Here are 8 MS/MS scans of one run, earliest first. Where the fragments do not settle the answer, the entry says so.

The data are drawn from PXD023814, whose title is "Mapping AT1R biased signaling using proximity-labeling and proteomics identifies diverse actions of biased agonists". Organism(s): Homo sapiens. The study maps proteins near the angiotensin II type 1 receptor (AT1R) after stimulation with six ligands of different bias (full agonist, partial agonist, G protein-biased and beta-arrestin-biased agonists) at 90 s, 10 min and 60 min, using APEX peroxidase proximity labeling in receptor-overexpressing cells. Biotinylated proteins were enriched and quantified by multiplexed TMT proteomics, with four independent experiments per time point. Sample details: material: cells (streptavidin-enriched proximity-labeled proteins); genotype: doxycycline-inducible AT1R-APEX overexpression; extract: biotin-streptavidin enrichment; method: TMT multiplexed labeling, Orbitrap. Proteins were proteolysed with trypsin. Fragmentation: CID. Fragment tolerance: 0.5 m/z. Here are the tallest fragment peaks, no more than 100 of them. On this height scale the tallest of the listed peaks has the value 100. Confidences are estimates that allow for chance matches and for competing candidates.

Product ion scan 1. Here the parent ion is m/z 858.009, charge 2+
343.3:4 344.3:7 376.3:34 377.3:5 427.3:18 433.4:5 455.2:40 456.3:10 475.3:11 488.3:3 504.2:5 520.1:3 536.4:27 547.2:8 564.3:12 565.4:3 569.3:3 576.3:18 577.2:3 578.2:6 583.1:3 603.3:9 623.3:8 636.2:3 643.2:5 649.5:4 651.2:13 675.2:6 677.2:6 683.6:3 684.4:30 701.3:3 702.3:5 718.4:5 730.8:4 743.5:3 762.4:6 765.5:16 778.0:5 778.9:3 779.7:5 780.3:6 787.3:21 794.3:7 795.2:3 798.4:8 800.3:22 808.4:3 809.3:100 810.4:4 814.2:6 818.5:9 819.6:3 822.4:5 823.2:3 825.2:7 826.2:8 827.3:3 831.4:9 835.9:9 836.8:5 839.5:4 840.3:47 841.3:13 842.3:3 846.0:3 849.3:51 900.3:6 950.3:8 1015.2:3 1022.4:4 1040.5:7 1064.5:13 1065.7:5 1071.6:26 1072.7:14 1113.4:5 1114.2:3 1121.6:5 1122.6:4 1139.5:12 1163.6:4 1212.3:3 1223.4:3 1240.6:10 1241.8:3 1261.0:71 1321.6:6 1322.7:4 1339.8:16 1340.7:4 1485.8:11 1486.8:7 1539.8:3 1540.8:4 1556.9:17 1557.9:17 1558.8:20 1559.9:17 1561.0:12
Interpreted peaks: 376.3 = y1+ +K(+229.16), 475.3 = y2+ +V, 576.3 = y3+ +T, 762.4 = y5+ +SV, 950.3 = y7+ +TS, 1064.5 = y8+ +N, 1163.6 = y9+ +V, 1261.0 = y10+ +P, 455.2 = b2+ +(+229.16)-PQ, 651.2 = b4+ +PV, 765.5 = b5+ +N, 1040.5 = b8+ +TSS, 1139.5 = b9+ +V, 1240.6 = b10+ +T, 1339.8 = b11+ +V, 831.4 = y6-H2O+, 1022.4 = b8-H2O+, 1121.6 = b9-H2O+, 1321.6 = b11-H2O+, 427.3 = a2+, 623.3 = a4+, 377.3 = y1+ isotope, 456.3 = b2+ isotope, 577.2 = y3+ isotope, 1065.7 = y8+ isotope, 1241.8 = b10+ isotope, 1340.7 = b11+ isotope
Peptide: (+229.16)-PQPVNTSSVTVK(+229.16) [very strong, 99%]
Intensity explained: 33% | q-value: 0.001 | Source protein: Cytoskeleton-associated protein 2 (CKAP2, Q8WWK9) | Location: 218-229 | Organism: Homo sapiens

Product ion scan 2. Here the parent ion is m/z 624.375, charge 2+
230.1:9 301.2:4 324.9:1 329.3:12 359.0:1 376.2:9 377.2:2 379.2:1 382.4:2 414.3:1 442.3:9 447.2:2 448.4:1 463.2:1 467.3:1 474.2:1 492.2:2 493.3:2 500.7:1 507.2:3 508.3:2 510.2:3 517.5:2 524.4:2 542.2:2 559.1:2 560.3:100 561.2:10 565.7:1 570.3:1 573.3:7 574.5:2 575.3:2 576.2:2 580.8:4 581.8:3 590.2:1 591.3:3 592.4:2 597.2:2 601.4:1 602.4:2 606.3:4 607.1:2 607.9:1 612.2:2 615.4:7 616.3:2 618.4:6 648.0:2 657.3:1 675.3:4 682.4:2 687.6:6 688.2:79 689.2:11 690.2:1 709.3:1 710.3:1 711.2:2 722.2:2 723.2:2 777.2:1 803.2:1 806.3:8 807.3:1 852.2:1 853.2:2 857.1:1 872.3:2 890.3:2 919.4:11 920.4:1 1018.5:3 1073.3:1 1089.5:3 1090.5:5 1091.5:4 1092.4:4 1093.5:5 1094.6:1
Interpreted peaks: 376.2 = y1+ +K(+229.16), 560.3 = y3+ +PS, 675.3 = y4+ +D, 919.4 = y6+ +IM, 329.3 = b1+ +(+229.16)-V, 442.3 = b2+ +I, 573.3 = b3+ +M, 688.2 = b4+ +D, 542.2 = y3-H2O+, 301.2 = a1+, 615.4 = p-H2O++, 377.2 = y1+ isotope, 561.2 = y3+ isotope, 574.5 = b3+ isotope, 689.2 = b4+ isotope, 920.4 = y6+ isotope
Peptide: (+229.16)-VIMDPSK(+229.16) [very strong, 99%]
Intensity explained: 65% | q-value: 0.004 | Source protein: Acetyl-CoA carboxylase 1 (ACACA, Q13085) | Location: 1481-1487 | Organism: Homo sapiens

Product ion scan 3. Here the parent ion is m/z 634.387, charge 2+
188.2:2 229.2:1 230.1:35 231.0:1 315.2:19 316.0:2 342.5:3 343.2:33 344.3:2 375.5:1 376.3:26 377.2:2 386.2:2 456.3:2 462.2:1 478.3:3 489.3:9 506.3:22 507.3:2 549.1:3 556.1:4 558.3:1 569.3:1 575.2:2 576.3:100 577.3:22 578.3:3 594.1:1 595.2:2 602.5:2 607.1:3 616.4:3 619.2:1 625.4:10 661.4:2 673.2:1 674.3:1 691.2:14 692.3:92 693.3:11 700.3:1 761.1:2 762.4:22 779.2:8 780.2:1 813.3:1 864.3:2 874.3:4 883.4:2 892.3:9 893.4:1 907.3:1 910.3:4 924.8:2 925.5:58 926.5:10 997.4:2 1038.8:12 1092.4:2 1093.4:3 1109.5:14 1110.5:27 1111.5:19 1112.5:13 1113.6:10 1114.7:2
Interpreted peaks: 376.3 = y1+ +K(+229.16), 489.3 = y2+ +L, 576.3 = y3+ +S, 691.2 = y4+ +D, 762.4 = y5+ +A, 925.5 = y6+ +Y, 343.2 = b1+ +(+229.16)-I, 506.3 = b2+ +Y, 692.3 = b4+ +AD, 779.2 = b5+ +S, 892.3 = b6+ +L, 874.3 = b6-H2O+, 315.2 = a1+, 478.3 = a2+, 549.1 = a3+, 625.4 = p-H2O++, 377.2 = y1+ isotope, 507.3 = b2+ isotope, 693.3 = b4+ isotope, 780.2 = b5+ isotope, 893.4 = b6+ isotope, 926.5 = y6+ isotope
Peptide: (+229.16)-IYADSLK(+229.16) [very strong, 99%]
Intensity explained: 67% | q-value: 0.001 | Source protein: Afadin (AFDN, P55196) | Location: 252-258 | Organism: Homo sapiens

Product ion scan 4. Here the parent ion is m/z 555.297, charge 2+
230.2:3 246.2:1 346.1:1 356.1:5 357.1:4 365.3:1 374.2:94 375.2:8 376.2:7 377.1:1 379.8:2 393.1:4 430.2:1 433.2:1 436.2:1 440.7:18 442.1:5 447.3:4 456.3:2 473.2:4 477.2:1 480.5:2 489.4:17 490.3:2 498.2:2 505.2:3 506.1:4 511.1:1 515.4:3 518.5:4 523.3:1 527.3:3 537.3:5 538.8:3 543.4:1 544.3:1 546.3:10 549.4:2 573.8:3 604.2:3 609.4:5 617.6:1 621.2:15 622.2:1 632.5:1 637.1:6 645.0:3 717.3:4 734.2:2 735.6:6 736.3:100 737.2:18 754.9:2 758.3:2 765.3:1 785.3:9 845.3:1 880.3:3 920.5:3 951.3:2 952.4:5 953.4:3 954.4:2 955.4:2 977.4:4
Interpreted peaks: 374.2 = y4+, 473.2 = y5+ +V, 604.2 = y6+ +M, 717.3 = y7+ +I, 393.1 = b1+ +(+229.16)-Y, 506.1 = b2+ +I, 637.1 = b3+ +M, 736.3 = b4+ +V, 920.5 = b6+ +PS, 977.4 = b7+ +G, 356.1 = y4-H2O+, 609.4 = a3+, 546.3 = p-H2O++, 375.2 = y4+ isotope, 737.2 = b4+ isotope
Peptide: (+229.16)-YIMVPSGN [very strong, 99%]
Intensity explained: 62% | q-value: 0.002 | Source protein: Protein cornichon homolog 4 (CNIH4, Q9P003) | Location: 85-92 | Organism: Homo sapiens

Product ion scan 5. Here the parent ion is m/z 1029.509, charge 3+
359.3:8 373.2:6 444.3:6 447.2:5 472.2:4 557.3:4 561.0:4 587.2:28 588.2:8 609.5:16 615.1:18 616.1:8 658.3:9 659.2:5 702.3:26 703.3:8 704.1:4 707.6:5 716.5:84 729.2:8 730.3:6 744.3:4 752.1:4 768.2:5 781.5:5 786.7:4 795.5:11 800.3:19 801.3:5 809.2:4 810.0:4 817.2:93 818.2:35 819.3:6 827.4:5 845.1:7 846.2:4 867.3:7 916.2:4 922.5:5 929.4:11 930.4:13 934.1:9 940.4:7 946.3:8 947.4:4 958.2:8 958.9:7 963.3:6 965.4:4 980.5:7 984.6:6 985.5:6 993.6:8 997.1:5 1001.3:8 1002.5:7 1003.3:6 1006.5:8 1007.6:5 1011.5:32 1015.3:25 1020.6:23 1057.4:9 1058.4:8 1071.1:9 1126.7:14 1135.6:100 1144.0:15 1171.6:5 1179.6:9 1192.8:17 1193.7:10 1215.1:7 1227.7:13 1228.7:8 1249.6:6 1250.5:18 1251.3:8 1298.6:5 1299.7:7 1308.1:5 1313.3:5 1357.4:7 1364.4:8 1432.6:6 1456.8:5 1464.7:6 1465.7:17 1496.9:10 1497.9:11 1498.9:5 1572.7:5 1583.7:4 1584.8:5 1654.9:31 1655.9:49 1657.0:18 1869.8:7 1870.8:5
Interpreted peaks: 373.2 = y3+ +PTR, 557.3 = y5+ +LA, 658.3 = y6+ +T, 729.2 = y7+ +A, 800.3 = y8+ +A, 929.4 = y9+ +E, 1171.6 = y11+ +LQ(+0.98), 615.1 = y12++ +G, 1497.9 = y15+ +PTA, 1584.8 = y16+ +S, 1655.9 = y17+ +A, 1869.8 = y19+ +VD, 1135.6 = y22++ +ERD, 1192.8 = y23++ +D, 1250.5 = y24++ +D, 1308.1 = y25++ +D, 1364.4 = y26++ +L, 359.3 = b1+ +(+229.16)-E, 472.2 = b2+ +L, 587.2 = b3+ +D, 702.3 = b4+ +D, 817.2 = b5+ +D, 946.3 = b6+ +E, 609.5 = b8++ +RD, 716.5 = b10++ +VD, 795.5 = b12++ +AS, 930.4 = b15++ +PTA, 958.2 = b16++ +G, 1015.3 = b17++ +L, 1144.0 = b19++ +Q(+0.98)E, 1179.6 = b20++ +A, 1215.1 = b21++ +A, 1456.8 = b26++, 1126.7 = y22-H2O++, 1572.7 = b12-NH3+, 588.2 = b3+ isotope, 703.3 = b4+ isotope, 801.3 = y8+ isotope, 818.2 = b5+ isotope, 947.4 = b6+ isotope, 1498.9 = y15+ isotope, 1657.0 = y17+ isotope, 1870.8 = y19+ isotope
Peptide: (+229.16)-ELDDDERDVDASPTAGLQ(+0.98)EAATLAPTR [very weak, 30%]

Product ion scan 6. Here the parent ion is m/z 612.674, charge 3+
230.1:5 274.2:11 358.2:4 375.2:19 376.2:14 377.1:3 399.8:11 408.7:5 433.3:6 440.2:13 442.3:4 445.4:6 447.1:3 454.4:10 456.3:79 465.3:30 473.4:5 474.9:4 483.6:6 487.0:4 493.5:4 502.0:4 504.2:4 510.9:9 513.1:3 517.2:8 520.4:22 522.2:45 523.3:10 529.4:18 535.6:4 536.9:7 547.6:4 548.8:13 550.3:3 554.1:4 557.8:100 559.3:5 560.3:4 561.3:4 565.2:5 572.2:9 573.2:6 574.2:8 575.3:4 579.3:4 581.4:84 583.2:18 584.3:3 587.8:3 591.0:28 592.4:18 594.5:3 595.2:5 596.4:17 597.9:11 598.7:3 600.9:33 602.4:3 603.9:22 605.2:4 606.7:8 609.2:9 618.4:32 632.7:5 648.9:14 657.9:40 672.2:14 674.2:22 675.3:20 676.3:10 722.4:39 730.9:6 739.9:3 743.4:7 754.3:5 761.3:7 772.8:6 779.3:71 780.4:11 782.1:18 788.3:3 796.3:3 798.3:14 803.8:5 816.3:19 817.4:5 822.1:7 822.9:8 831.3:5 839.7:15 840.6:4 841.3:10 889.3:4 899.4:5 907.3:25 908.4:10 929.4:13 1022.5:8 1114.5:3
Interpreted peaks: 274.2 = y2+ +VR, 375.2 = y3+ +T, 522.2 = y4+ +F, 609.2 = y5+ +S, 722.4 = y6+ +L, 779.3 = y7+ +G, 907.3 = y8+ +Q, 454.4 = y8++, 510.9 = y9++ +L, 561.3 = y10++ +T, 517.2 = b3+ +(+229.16)-ASE, 618.4 = b4+ +T, 816.3 = b6+ +PT, 929.4 = b7+ +L, 465.3 = b7++, 529.4 = b8++ +Q, 1114.5 = b9+ +G, 557.8 = b9++, 657.9 = b11++ +LS, 782.1 = b13++ +FT, 504.2 = y4-H2O+, 600.9 = y11-H2O++, 798.3 = b6-H2O+, 456.3 = b7-H2O++, 520.4 = b8-H2O++, 548.8 = b9-H2O++, 648.9 = b11-H2O++, 523.3 = y4+ isotope, 780.4 = y7+ isotope, 817.4 = b6+ isotope, 908.4 = y8+ isotope
Peptide: (+229.16)-ASETPTLQGLSFTVR [very strong, 99%]
Intensity explained: 56% | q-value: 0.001 | Source protein: ATP-binding cassette sub-family C member 4 (ABCC4, O15439) | Location: 422-436 | Organism: Homo sapiens

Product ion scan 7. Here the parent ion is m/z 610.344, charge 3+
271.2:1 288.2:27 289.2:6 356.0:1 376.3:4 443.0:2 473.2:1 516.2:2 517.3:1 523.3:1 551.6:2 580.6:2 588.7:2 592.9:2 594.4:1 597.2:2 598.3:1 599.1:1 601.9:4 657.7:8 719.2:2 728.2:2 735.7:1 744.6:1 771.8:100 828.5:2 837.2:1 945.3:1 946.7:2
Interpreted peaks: 288.2 = y2+ +LR, 657.7 = b9++, 771.8 = b11++ +LD
Peptide: (+229.16)-LLLTC(+57.02)DRPDLDLR [strong, 85%]
Intensity explained: 74% | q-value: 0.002 | Source protein: Ephrin-B3 (EFNB3, Q15768) | Location: 100-112 | Organism: Homo sapiens

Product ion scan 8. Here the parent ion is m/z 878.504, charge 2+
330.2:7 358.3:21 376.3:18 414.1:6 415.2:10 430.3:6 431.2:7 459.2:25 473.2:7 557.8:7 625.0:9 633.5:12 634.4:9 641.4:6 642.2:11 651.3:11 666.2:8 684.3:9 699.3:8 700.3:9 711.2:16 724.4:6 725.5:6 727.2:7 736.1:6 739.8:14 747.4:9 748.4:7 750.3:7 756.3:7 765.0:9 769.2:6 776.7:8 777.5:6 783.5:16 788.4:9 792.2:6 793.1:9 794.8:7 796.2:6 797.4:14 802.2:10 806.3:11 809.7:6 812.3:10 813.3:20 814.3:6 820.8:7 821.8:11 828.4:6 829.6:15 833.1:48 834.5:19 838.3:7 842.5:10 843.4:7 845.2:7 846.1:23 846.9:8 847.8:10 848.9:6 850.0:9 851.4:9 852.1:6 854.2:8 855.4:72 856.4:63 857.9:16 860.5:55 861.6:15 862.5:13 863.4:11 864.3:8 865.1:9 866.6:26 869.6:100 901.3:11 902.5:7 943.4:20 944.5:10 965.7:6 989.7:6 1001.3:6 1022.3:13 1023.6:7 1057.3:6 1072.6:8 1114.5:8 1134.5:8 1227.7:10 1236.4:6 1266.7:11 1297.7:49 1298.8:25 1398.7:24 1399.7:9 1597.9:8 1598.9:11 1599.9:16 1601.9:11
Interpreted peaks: 430.3 = y4+, 943.4 = y9+, 1072.6 = y10+ +E, 1297.7 = y12+ +PQ, 1398.7 = y13+ +T, 358.3 = b1+ +(+229.16)-Q, 459.2 = b2+ +T, 684.3 = b4+ +PQ, 813.3 = b5+ +E, 944.5 = b6+ +M, 1114.5 = b8+ +GL, 1227.7 = b9+ +I, 666.2 = b4-H2O+, 330.2 = a1+, 431.2 = a2+, 869.6 = p-H2O++, 814.3 = b5+ isotope, 1298.8 = y12+ isotope, 1399.7 = y13+ isotope
Peptide: (+229.16)-QTPQEMGLIVIAAR [very strong, 99%]
Intensity explained: 27% | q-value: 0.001 | Source protein: Biotin--protein ligase (HLCS, P50747) | Location: 488-501 | Organism: Homo sapiens